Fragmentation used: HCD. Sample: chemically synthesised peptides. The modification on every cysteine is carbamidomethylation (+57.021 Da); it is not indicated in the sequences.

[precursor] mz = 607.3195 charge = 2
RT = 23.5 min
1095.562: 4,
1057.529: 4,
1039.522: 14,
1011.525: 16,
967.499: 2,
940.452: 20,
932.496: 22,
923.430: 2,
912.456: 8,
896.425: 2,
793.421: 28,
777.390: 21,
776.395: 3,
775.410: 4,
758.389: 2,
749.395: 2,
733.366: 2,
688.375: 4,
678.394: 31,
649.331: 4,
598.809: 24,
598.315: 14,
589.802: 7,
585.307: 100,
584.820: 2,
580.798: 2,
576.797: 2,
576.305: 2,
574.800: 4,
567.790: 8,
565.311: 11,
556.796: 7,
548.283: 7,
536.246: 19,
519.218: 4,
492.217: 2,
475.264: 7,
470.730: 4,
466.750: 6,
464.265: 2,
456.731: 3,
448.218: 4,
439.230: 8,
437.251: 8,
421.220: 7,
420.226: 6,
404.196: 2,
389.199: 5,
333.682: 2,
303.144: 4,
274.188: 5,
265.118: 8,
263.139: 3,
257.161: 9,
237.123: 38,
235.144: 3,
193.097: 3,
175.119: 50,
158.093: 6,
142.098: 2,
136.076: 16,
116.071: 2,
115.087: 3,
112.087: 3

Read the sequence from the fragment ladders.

Precursor m/z 607.3195, charge 2+, neutral mass 1212.624 Da.

Take water plus a proton (19.018) as the start and read the y series from the C-terminus:
y1 175.119: +156.101 = R
y2 274.188: +99.069 = V
y3 437.251: +163.063 = Y
y4 565.311: +128.060 = Q
y5 678.394: +113.083 = L/I
y6 793.421: +115.027 = D
What remains between the final y ion and the whole peptide (MH+)? 420.21 = unidentified residues

The b series is read from the N-terminus and starts from a proton (1.007):
b2 265.118: +264.111 = tentatively T + Y, order unknown
b3 421.220: +156.102 = R
b4 536.246: +115.026 = D
b5 649.331: +113.085 = L/I
b6 777.390: +128.059 = Q
b7 940.452: +163.062 = Y
b8 1039.522: +99.070 = V
Going from the last b ion to the whole peptide (MH+ minus water): 156.10 = R

Result: {264.111}RDLQYVR, incomplete where a mass is shown. Each L may be isoleucine.

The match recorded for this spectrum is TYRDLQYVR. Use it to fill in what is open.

The gap of 264.111 is TY, calculated 264.111.
Its calculated mass is 1212.625 Da, and the precursor gives 1212.624.

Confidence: 99%
Annotation: 175.119 -> y1, 274.188 -> y2, 437.251 -> y3, 565.311 -> y4, 678.394 -> y5, 793.421 -> y6, 475.264 -> y7++, 556.796 -> y8++, 265.118 -> b2, 421.220 -> b3, 536.246 -> b4, 649.331 -> b5, 777.390 -> b6, 389.199 -> b6++, 940.452 -> b7, 470.730 -> b7++, 1039.522 -> b8, 158.093 -> y1-NH3, 257.161 -> y2-NH3, 420.226 -> y3-NH3, 548.283 -> y4-NH3, 775.410 -> y6-H2O, 776.395 -> y6-NH3, 932.496 -> y7-NH3, 466.750 -> y7-NH3++, 1095.562 -> y8-NH3, 404.196 -> b3-NH3, 519.218 -> b4-NH3, 923.430 -> b7-NH3, 237.123 -> a2, 749.395 -> a6, 912.456 -> a7, 1011.525 -> a8, 598.315 -> precursor-H2O++, 598.809 -> precursor-NH3++, 235.144 -> internal YV-CO, 263.139 -> internal YV, 112.087 -> immonium R-NH3, 136.076 -> immonium Y